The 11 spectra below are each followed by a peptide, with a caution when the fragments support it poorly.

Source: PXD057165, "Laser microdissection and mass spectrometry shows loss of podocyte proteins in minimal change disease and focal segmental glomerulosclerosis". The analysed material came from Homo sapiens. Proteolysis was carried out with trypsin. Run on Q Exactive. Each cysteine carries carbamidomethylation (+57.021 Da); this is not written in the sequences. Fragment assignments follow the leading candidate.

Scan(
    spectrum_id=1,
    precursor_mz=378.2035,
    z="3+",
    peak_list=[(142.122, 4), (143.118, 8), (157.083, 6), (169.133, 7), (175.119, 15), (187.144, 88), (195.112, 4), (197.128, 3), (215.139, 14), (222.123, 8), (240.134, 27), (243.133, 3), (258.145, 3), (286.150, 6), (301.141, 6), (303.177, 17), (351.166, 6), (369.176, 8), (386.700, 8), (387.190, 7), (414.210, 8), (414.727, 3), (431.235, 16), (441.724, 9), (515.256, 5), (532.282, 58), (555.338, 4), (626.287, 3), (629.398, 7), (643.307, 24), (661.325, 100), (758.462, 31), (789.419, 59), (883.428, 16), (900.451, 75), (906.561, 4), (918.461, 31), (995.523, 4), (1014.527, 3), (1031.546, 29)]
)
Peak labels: {"y1 +R": 175.119, "y2 +Q": 303.177, "y3 +Q": 431.235, "y4 +T": 532.282, "y5 +E": 661.325, "y6 +K": 789.419, "y7 +E": 918.461, "y8 +L": 1031.546, "b2 +TL": 215.139, "y2-NH3": 286.150, "y3-NH3": 414.210, "y4-NH3": 515.256, "y6-NH3++": 386.700, "y7-H2O": 900.451, "y8-NH3": 1014.527, "b2-H2O": 197.128, "a2": 187.144, "int. EK-H2O": 240.134, "int. LE": 243.133, "int. EK": 258.145, "int. EKE-H2O": 369.176, "int. EKE": 387.190}
Interpretation: TLEKETQQR
Conf.: secure
Share of listed intensity explained: 79%; Bonds covered: 8 of 8; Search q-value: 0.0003; Source protein: Nestin (NES, P48681); Position in protein: 757-765

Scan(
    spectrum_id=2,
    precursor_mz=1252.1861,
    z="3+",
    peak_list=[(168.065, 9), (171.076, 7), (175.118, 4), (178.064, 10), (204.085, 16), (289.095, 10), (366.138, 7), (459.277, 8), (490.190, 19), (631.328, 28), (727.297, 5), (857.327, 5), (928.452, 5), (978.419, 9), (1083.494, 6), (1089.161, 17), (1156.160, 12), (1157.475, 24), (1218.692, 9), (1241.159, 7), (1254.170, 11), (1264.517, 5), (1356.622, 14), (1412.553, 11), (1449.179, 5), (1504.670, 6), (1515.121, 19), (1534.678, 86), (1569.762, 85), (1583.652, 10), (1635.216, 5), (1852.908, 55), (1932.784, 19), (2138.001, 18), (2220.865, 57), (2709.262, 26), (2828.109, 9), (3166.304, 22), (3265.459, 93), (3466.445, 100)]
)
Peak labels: {"y1 +R": 175.118, "y8": 978.419, "y14": 1534.678, "y25": 2828.109, "y31": 3466.445, "b2 +CQ": 289.095, "b6": 727.297, "b19": 2220.865}
Interpretation: CQPGFHSLTEAGCRPCSCDPSGSIDECNIETGR
Conf.: uncertain

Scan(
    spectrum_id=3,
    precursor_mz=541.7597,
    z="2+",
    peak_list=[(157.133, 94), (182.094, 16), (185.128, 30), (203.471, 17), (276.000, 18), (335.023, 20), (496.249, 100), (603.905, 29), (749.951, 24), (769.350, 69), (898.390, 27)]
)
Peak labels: {"y5": 769.350, "y6 +E": 898.390, "b2 +AI": 185.128, "a2": 157.133}
Interpretation: AIEHM(ox)FYR
Conf.: probable
Share of listed intensity explained: 49%; Bonds covered: 2 of 7; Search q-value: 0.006; Source protein: WASH complex subunit 4 (WASHC4, Q2M389); Position in protein: 485-492

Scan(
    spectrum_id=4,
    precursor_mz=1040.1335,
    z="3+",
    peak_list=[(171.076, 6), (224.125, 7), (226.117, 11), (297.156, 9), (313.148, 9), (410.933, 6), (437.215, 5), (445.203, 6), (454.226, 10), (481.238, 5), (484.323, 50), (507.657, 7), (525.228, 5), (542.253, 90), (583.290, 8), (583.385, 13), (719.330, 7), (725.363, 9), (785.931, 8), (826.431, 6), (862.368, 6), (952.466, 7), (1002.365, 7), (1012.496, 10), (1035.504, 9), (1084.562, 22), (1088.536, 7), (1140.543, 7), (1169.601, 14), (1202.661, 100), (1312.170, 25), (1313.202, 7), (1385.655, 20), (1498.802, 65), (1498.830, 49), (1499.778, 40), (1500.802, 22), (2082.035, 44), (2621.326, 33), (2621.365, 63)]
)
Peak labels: {"y5": 445.203, "y6 +P": 542.253, "b8": 826.431, "b10 +GE": 1012.496, "b12 +AG": 1140.543, "b15 +GST": 1385.655, "y6-NH3": 525.228}
Interpretation: ALRDGAELGEAGGSTPNTVTMEMQCPPGNAS
Conf.: uncertain

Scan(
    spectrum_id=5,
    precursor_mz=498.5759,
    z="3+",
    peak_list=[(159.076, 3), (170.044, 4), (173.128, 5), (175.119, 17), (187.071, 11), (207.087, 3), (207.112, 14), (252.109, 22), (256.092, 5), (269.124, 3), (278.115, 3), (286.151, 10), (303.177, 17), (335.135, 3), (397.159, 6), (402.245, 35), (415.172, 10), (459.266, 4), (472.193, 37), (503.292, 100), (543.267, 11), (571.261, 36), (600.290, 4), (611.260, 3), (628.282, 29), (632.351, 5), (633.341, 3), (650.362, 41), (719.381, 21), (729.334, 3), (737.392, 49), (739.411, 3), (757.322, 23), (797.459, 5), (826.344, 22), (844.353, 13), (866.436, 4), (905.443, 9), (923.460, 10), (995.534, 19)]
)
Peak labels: {"y1 +R": 175.119, "y2 +Q": 303.177, "y3 +V": 402.245, "y4 +T": 503.292, "y5 +F": 650.362, "y6 +S": 737.392, "y7 +E": 866.436, "y8 +G": 923.460, "b2 +HN": 252.109, "b3 +Y": 415.172, "b4 +G": 472.193, "b5 +V": 571.261, "b6 +G": 628.282, "b7 +E": 757.322, "b8 +S": 844.353, "y2-NH3": 286.151, "y5-H2O": 632.351, "y6-H2O": 719.381, "y8-H2O": 905.443, "b3-H2O": 397.159, "b6-NH3": 611.260, "b8-H2O": 826.344, "a5": 543.267, "a6": 600.290, "a7": 729.334, "int. GE-CO": 159.076, "int. GE": 187.071, "int. NY": 278.115, "int. NYG": 335.135}
Interpretation: HNYGVGESFTVQR
Conf.: secure
Share of listed intensity explained: 89%; Bonds covered: 11 of 12; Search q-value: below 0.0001

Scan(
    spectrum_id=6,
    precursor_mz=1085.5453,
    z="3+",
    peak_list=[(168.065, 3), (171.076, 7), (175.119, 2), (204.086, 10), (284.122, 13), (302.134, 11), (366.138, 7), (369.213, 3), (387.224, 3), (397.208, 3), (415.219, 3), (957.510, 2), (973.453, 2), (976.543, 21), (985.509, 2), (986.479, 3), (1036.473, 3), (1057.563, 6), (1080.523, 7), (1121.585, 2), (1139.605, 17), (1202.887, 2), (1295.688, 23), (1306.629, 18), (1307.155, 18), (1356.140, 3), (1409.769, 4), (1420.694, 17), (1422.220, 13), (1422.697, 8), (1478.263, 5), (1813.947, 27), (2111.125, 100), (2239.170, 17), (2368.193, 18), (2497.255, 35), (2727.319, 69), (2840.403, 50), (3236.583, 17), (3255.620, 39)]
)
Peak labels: {"y1 +R": 175.119, "y9": 976.543, "y10 +Y": 1139.605, "y12 +GV": 1295.688, "y18": 1813.947, "y21 +PTV": 2111.125, "y22 +Q": 2239.170, "y23 +E": 2368.193, "y24 +E": 2497.255, "y25++ +D": 1306.629, "y26 +D": 2727.319, "y27 +L": 2840.403, "y27++": 1420.694, "b3 +ETA": 302.134, "b4 +I": 415.219, "y10-H2O": 1121.585, "b3-H2O": 284.122, "b4-H2O": 397.208, "a4": 387.224}
Interpretation: ETAILDDEEQPTVGGGPHLGVYPGHRPGLSR
Conf.: probable
Share of listed intensity explained: 73%; Bonds covered: 13 of 30; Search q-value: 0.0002; Source protein: Tensin-2 (TNS2, Q63HR2); Position in protein: 560-590

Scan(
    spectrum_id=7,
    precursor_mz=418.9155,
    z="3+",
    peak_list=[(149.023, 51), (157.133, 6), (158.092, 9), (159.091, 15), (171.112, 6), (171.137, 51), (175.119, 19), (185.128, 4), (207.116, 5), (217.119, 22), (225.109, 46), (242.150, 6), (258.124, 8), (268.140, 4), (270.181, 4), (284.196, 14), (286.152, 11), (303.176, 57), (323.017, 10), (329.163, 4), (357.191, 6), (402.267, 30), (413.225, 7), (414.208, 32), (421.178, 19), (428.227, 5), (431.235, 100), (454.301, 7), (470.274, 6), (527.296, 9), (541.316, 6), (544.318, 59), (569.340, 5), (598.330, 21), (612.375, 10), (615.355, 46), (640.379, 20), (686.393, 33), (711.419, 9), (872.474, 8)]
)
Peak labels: {"y1 +R": 175.119, "y3 +GA": 303.176, "y4 +Q": 431.235, "y5 +L": 544.318, "y6 +A": 615.355, "y7 +A": 686.393, "y8 +W": 872.474, "b2 +LG": 171.112, "b3 +L": 284.196, "b5 +VW": 569.340, "b6 +A": 640.379, "b7 +A": 711.419, "y1-NH3": 158.092, "y3-NH3": 286.152, "y4-H2O": 413.225, "y4-NH3": 414.208, "y5-NH3": 527.296, "y6-NH3": 598.330, "y8-NH3++": 428.227, "int. AL-CO": 157.133, "int. AL": 185.128, "int. LQ": 242.150, "int. WA": 258.124, "int. GLV": 270.181, "int. VWA": 357.191, "int. LVWA": 470.274, "W immonium": 159.091}
Interpretation: LGLVWAALQGAR
Conf.: secure
Share of listed intensity explained: 66%; Bonds covered: 9 of 11; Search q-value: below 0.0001; Source protein: Laminin subunit alpha-5 (LAMA5, O15230); Position in protein: 2583-2594

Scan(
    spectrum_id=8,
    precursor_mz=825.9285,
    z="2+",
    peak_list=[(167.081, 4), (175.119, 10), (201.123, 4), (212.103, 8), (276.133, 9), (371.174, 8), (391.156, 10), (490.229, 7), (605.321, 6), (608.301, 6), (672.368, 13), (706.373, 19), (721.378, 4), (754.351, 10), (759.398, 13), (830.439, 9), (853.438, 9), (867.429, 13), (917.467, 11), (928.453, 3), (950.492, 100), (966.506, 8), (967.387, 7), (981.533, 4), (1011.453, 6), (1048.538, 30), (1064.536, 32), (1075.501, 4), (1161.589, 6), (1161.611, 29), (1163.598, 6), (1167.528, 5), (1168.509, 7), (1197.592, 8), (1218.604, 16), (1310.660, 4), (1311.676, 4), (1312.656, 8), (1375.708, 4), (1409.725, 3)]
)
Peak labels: {"y10": 1048.538, "y11 +I": 1161.611, "y13 +DV": 1375.708, "b2 +FQ": 276.133, "b3 +D": 391.156, "b4 +V": 490.229}
Interpretation: FQDVIGEGNFGQVLK
Conf.: probable
Share of listed intensity explained: 19%; Bonds covered: 4 of 14; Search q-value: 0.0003; Source protein: Angiopoietin-1 receptor (TEK, Q02763); Position in protein: 826-840

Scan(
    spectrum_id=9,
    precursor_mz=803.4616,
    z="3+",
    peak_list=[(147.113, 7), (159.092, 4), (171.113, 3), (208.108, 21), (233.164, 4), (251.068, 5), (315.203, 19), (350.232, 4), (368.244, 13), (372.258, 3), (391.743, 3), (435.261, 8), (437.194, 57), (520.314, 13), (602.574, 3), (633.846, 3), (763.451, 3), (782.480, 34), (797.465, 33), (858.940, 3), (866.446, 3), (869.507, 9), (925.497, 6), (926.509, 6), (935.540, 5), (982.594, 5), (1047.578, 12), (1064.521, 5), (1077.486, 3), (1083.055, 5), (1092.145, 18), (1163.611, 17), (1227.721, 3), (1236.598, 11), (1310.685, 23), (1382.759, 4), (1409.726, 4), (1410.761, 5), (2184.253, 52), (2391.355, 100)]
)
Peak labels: {"y1 +K": 147.113, "y3 +PA": 315.203, "y7": 782.480, "y7++": 391.743, "y8 +S": 869.507, "y8++": 435.261, "y9 +L": 982.594, "y14++": 763.451, "y19++": 1092.145, "b18++": 1047.578, "b2-H2O": 208.108, "b7-NH3": 866.446, "b10-NH3": 1163.611, "b11-NH3": 1310.685, "precursor-H2O+++": 797.465}
Interpretation: QPPYQLRPSLFVLSPIKEPAK
Conf.: probable
Share of listed intensity explained: 40%; Bonds covered: 7 of 20; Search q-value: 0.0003; Source protein: Synaptopodin (SYNPO, Q8N3V7); Position in protein: 806-826

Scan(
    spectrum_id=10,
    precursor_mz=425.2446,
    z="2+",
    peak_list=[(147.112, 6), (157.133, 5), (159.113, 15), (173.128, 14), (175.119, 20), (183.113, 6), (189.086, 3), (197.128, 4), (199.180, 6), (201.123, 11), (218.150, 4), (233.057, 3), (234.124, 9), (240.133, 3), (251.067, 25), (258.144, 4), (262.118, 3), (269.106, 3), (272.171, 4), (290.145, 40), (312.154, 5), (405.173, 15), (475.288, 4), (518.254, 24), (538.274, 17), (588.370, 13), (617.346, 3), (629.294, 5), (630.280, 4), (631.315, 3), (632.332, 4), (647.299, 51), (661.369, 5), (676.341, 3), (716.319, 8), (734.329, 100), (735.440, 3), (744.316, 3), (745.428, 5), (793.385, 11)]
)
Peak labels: {"y1 +K": 147.112, "y2 +A": 218.150, "y4 +KE": 475.288, "y5 +L": 588.370, "y6 +F": 735.440, "b2 +NF": 262.118, "y2-NH3": 201.123, "a2": 234.124}
Interpretation: NFLKEAK
Conf.: probable
Share of listed intensity explained: 12%; Bonds covered: 5 of 6; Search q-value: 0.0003

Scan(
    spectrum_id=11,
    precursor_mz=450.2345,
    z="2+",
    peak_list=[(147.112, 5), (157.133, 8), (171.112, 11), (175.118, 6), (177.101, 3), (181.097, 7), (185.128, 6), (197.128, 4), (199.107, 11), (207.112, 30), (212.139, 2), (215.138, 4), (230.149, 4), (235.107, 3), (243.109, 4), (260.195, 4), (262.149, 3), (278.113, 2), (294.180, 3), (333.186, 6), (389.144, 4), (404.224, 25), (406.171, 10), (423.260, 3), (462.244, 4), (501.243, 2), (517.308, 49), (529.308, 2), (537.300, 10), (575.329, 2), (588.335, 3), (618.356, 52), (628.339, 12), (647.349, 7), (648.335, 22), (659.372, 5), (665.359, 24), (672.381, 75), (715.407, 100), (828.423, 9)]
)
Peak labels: {"y1 +K": 147.112, "y2 +I": 260.195, "y3 +Y": 423.260, "y4 +N": 537.300, "y5 +Q": 665.359, "y5++": 333.186, "y6 +Y": 828.423, "b2 +AY": 235.107, "y5-NH3": 648.335, "a2": 207.112, "int. YQN": 406.171}
Interpretation: AYQNYIK
Conf.: secure
Share of listed intensity explained: 23%; Bonds covered: 6 of 6; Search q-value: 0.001; Source protein: Neprilysin (MME, P08473); Position in protein: 661-667